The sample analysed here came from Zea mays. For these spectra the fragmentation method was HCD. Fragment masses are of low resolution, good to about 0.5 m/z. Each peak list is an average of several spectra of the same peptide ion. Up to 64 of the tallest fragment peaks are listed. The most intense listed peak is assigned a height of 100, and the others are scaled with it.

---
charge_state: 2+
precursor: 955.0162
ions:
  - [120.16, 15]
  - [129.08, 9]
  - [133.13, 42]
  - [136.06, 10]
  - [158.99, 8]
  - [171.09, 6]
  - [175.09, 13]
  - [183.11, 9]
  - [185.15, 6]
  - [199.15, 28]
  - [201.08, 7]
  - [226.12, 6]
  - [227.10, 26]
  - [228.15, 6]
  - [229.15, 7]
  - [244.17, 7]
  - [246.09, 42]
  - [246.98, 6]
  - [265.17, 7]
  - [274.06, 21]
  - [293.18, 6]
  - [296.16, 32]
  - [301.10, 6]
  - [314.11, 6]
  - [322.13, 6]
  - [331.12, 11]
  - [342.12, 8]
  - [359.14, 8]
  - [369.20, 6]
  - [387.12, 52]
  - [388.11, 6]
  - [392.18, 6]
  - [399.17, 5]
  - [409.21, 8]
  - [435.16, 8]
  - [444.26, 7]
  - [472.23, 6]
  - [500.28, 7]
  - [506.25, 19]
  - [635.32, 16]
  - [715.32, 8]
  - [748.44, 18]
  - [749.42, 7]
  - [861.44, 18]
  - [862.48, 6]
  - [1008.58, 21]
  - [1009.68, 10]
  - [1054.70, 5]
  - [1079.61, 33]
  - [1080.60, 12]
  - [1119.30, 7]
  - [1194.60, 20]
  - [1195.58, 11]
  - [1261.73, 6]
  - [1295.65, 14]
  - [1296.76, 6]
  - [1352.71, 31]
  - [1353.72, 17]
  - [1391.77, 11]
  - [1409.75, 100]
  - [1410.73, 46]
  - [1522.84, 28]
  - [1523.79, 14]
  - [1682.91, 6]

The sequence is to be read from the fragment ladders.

The precursor, m/z 955.0162 with charge state 2+, has neutral mass 1908.018 Da.

y ions, from the C-terminus, starting at water plus a proton (19.018):
y1 175.09: +156.07 = R
y2 322.13: +147.04 = F
y3 435.16: +113.03 = L/I
y4 506.25: +71.09 = A
y5 635.32: +129.07 = E
y6 748.44: +113.12 = L/I
y7 861.44: +113.00 = L/I
y8 1008.58: +147.14 = F
y9 1079.61: +71.03 = A
y10 1194.60: +114.99 = D
y11 1295.65: +101.05 = T
y12 1352.71: +57.06 = G
y13 1409.75: +57.04 = G
y14 1522.84: +113.09 = L/I
y? 1682.91: +160.07 = perhaps C + G (order unknown)
Step from the final y ion to the whole peptide (MH+): 226.12 = perhaps E + P, or L/I + L/I (order unknown)

In the b series, reading runs from the N-terminus and begins at a proton (1.007):
b2 227.10: +226.09 = perhaps E + P, or L/I + L/I (order unknown)
b? 387.12: +160.02 = perhaps C + G (order unknown)
b? 500.28: +113.16 = L/I
b? 715.32: +215.04 = perhaps K/Q + S, or N + T (order unknown)

That gives [226.09 Da][160.02 Da]LGGTDAFLLEALFR; these steps do not settle the rest. Leu and Ile weigh the same, so both are written L.

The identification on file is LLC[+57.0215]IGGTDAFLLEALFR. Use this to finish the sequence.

226.09 Da is LL, whose residues add up to 226.168.
160.02 Da is C[+57.0215], whose residues add up to 160.031.
Peptide mass: 1908.018 Da (calculated).

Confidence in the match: 0.99
Labelled peaks:
- y1, 175.09
- y2, 322.13
- y3, 435.16
- y4, 506.25
- y5, 635.32
- y6, 748.44
- y7, 861.44
- y8, 1008.58
- y9, 1079.61
- y10, 1194.60
- y11, 1295.65
- y12, 1352.71
- y13, 1409.75
- y14, 1522.84
- y15, 1682.91
- b2, 227.10
- b3, 387.12
- b4, 500.28
- b7, 715.32
- y13-H2O, 1391.77
- b3-H2O, 369.20
- a2, 199.15
- a3, 359.14
- a4, 472.23
- F immonium, 120.16
- b3 isotope, 388.11
- y6 isotope, 749.42
- y7 isotope, 862.48
- y8 isotope, 1009.68
- y9 isotope, 1080.60
- y10 isotope, 1195.58
- y11 isotope, 1296.76
- y12 isotope, 1353.72
- y13 isotope, 1410.73
- y14 isotope, 1523.79